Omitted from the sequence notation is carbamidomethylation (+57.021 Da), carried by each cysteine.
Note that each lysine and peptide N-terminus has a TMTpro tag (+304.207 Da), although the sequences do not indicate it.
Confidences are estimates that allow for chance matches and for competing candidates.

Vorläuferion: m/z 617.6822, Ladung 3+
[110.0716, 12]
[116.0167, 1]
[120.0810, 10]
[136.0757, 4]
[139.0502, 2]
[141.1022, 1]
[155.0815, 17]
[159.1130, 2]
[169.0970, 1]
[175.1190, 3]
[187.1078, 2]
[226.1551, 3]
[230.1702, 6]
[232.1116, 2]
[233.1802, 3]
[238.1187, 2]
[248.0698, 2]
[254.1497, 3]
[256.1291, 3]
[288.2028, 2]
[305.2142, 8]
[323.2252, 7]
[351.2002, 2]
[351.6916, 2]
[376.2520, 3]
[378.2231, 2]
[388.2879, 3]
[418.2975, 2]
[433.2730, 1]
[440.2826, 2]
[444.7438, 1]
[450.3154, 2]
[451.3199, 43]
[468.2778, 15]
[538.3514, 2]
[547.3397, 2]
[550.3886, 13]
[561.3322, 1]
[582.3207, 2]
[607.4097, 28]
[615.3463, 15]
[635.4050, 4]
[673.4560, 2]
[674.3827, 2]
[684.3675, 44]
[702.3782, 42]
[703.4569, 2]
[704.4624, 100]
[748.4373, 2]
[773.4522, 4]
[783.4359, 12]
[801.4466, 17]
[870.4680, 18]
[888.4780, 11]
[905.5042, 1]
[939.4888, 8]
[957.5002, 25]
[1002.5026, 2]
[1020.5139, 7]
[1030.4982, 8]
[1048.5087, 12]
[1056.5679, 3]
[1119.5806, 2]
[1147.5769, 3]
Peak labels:
* 120.0810 = immonium F
* 136.0757 = immonium Y
* 155.0815 = int(PG)
* 159.1130 = int(SV-CO)
* 169.0970 = int(SV-H2O)
* 187.1078 = int(SV)
* 248.0698 = int(SC)
* 254.1497 = int(VPG)
* 305.2142 = whole tag
* 440.2826 = a1
* 451.3199 = y1
* 468.2778 = b1
* 550.3886 = y2
* 607.4097 = y3
* 615.3463 = b2
* 674.3827 = a3
* 684.3675 = b3-H2O
* 702.3782 = b3
* 704.4624 = y4
* 773.4522 = a4
* 783.4359 = b4-H2O
* 801.4466 = b4
* 870.4680 = b5-H2O
* 888.4780 = b5
* 1020.5139 = a6
* 1030.4982 = b6-H2O
* 1048.5087 = b6
* 1119.5806 = a7
* 1147.5769 = b7
Top candidate: YFSVSCVPGVK
Confidence: 0.99
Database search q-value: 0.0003 | Measured neutral mass: 1850.025 Da

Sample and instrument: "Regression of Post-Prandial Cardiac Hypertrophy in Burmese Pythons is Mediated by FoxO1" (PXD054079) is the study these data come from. Origin (species): Python bivittatus. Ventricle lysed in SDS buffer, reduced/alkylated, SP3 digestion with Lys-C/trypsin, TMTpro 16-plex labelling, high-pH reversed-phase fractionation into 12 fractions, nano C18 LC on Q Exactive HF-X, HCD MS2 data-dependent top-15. Recorded for this sample: material: heart ventricle tissue; mixed: pooled feeding timepoints (TMT multiplex). Digestion protease: trypsin. For these measurements the instrument was Q Exactive HF-X. Where isotope peaks gave a fragment's charge, it was converted to its singly charged m/z.